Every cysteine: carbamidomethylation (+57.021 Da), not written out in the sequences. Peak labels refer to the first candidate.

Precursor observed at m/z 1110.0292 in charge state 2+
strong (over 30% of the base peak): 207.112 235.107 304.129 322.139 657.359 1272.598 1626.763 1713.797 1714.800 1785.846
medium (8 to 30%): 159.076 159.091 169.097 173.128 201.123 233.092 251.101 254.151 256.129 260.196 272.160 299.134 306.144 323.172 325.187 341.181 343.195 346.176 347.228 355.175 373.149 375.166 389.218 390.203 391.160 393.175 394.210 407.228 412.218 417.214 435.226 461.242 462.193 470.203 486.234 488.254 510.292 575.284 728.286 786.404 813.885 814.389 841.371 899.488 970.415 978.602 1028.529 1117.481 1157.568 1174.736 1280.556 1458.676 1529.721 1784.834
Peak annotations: 260.20: y2 +IK, 347.23: y3 +S, 510.29: y4 +Y, 657.36: y5 +F, 786.40: y6 +E, 899.49: y7 +L, 1028.53: y8 +E, 1157.57: y9 +E, 1272.60: y10 +D, 1458.68: y11 +W, 1529.72: y12 +A, 1626.76: y13 +P, 813.89: y13++, 1713.80: y14 +S, 1784.83: y15 +A, 235.11: b2 +AY, 322.14: b3 +S, 435.23: b4 +I, 304.13: b3-H2O, 417.21: b4-H2O, 488.25: b5-H2O, 575.28: b6-H2O, 207.11: a2, 407.23: a4, 159.08: AS internal, 169.10: PA internal, 173.13: SI-CO internal, 201.12: SI internal, 233.09: YS-H2O internal, 251.10: YS internal, 254.15: SIA-H2O internal, 256.13: ASP internal, 272.16: SIA internal, 355.18: PAW internal, 373.15: AWD internal, 390.20: LEF internal, 470.20: PAWD internal, 728.29: PAWDEE internal, 159.09: imm(W), 814.39: y13++ 13C, 1714.80: y14 13C, 1785.85: y15 13C
First choice: AYSIASPAWDEELEFYSIK
Posterior probability: 99%
Could also be: none in contention
PTMs: none; Chemical formula: C104H147N21O33; Precursor error: -1.4 ppm; Intensity explained: 78%; Cleavages seen: 16 of 18; Source protein: ferredoxin--NADP(+) reductase (SPO2637, Q5LQ59); Location: 68-86; Organism: Ruegeria pomeroyi; Measured neutral mass: 2218.044 Da; Residues the ladder does not order: A1-Y2, I18-K19

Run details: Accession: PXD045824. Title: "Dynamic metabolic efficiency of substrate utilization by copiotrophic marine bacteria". Species in the dataset: Alteromonas macleodii and Ruegeria pomeroyi DSS-3. Recorded for this sample: strain: DSS-3; material: cells; medium: acetate. The digestion used trypsin. Instrument used: Orbitrap Fusion.